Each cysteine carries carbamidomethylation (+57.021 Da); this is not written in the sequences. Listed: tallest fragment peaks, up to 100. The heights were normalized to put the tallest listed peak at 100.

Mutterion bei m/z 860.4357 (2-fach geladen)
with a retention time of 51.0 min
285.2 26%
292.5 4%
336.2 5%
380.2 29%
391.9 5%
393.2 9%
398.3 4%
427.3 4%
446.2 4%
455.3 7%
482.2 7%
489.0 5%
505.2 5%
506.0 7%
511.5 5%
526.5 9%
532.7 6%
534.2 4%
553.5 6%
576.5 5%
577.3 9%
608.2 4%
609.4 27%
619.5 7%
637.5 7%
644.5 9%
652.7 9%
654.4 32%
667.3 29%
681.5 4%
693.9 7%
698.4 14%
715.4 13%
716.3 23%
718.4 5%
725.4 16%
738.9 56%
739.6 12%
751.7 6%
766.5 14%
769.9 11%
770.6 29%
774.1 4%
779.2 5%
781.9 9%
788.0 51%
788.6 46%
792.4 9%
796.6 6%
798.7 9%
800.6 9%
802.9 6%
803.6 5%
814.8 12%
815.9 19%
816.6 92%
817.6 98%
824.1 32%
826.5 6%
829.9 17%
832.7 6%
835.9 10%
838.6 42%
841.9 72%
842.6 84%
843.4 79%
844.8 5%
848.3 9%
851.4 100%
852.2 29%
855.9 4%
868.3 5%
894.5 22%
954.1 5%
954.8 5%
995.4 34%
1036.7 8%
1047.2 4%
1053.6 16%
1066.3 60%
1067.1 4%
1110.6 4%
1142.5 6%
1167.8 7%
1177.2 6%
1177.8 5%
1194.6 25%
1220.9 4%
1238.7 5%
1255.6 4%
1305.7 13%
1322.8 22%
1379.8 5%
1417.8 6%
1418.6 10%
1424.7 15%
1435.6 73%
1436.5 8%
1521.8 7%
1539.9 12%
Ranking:
* HFLQQATQVNAWDR(+6) 0.99
Modified residues: a heavy SILAC label on R14; Monoisotopic mass: 1718.8584 Da; Backbone bonds with an ion: 12 of 13; Organism: Mus musculus; Neutral mass: 1718.857 Da; Order not shown by the fragments: H1-F2
Interpreted peaks: 482.2 (y3), 553.5 (y4), 667.3 (y5), 766.5 (y6), 894.5 (y7), 995.4 (y8), 1066.3 (y9), 1194.6 (y10), 1322.8 (y11), 1435.6 (y12), 718.4 (y12(2+)), 285.2 (b2), 398.3 (b3), 526.5 (b4), 654.4 (b5), 725.4 (b6), 826.5 (b7), 1053.6 (b9), 1238.7 (b11), 1424.7 (b12), 1539.9 (b13), 770.6 (b13(2+)), 1305.7 (y11-17), 1417.8 (y12-18), 380.2 (b3-18), 637.5 (b5-17), 1036.7 (b9-17), 1521.8 (b13-18), 851.4 (parent-18(2+)), 1067.1 (y9+i), 1436.5 (y12+i)

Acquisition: Taxon: Mus musculus. The proteins were cleaved with trypsin. The instrument in this experiment was LTQ Orbitrap. Expect fragment mass errors of up to 0.5 m/z.